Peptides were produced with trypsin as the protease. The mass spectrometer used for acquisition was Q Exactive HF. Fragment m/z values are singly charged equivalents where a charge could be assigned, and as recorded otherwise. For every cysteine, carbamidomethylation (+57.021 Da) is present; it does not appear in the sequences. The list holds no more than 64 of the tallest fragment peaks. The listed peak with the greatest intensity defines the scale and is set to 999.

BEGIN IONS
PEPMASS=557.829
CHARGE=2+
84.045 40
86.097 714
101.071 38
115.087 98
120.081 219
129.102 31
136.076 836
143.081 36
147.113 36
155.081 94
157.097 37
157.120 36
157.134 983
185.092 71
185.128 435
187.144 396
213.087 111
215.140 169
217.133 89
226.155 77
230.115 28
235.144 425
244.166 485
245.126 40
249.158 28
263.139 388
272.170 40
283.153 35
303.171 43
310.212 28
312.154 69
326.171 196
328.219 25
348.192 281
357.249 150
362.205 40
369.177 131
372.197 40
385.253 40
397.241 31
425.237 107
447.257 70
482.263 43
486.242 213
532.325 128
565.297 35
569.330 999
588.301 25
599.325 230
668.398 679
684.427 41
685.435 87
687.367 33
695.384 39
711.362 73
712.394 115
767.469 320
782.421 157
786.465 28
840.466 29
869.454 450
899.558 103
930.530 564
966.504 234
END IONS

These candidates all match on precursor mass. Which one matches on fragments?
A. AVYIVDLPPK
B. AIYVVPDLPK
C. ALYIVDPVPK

B

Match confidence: 99%
Fragment matches:
86.097 → Imm-L/I
129.102 → y1-H2O
136.076 → Imm-Y
147.113 → y1
157.134 → a2
185.092 → internal-PD-CO
185.128 → b2
213.087 → internal-PD
226.155 → y2-H2O
235.144 → internal-YV-CO
244.166 → y2
263.139 → internal-YV
312.154 → internal-VPD
326.171 → internal-PDL
348.192 → b3
357.249 → y3
362.205 → internal-YVV
425.237 → internal-VPDL
447.257 → b4
569.330 → y5
668.398 → y6
767.469 → y7
930.530 → y8